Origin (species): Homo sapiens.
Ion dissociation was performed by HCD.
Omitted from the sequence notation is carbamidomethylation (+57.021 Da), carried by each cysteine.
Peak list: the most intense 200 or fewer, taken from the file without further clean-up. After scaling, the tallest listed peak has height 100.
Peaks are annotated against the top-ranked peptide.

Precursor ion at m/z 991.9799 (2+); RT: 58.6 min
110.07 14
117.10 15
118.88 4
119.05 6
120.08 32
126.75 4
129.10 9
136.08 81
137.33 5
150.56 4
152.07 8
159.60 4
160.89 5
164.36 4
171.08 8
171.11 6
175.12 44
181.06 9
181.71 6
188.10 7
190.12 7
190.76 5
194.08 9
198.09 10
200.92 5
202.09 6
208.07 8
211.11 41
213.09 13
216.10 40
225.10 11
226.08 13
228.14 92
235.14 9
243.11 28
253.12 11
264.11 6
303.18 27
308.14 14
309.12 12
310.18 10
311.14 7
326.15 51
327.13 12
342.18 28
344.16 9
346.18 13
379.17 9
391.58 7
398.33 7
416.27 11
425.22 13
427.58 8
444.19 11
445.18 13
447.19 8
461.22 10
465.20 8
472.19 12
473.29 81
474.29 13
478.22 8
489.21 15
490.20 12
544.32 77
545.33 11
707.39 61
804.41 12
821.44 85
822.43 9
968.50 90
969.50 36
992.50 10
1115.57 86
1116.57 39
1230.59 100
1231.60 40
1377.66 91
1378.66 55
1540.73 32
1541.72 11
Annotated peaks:
F immonium	120.08
Y immonium	136.08
internal GL	171.11
y1+	175.12
internal NT-CO	188.10
internal NT-H2O	198.09
b2-NH3+	211.11
internal NT	216.10
b2+	228.14
internal QN	243.11
y2+	303.18
internal YF	311.14
internal QNT-H2O	326.15
b3+	342.18
internal QNT	344.16
internal NTY	379.17
y3+	416.27
b4-H2O+	425.22
y4+	473.29
y4+ iso1	474.29
y5+	544.32
y5+ iso1	545.33
y6+	707.39
y7-NH3+	804.41
y7+	821.44
y7+ iso1	822.43
y8+	968.50
y8+ iso1	969.50
y9+	1115.57
y9+ iso1	1116.57
y10+	1230.59
y10+ iso1	1231.60
y11+	1377.66
y11+ iso1	1378.66
y12+	1540.73
y12+ iso1	1541.72
Candidate: VQNTYFDFFNYAGLQR
Confidence: confident
Also possible: nothing close
Molecular formula: C93H127N23O26
Monoisotopic mass: 1981.9323 Da
Precursor error: +6.5 ppm
Share of listed intensity explained: 78%
Bonds covered: 14 of 15
From protein: Beta-glucuronidase (GUSB, P08236)
Residues: 201-216
Protein's organism: Homo sapiens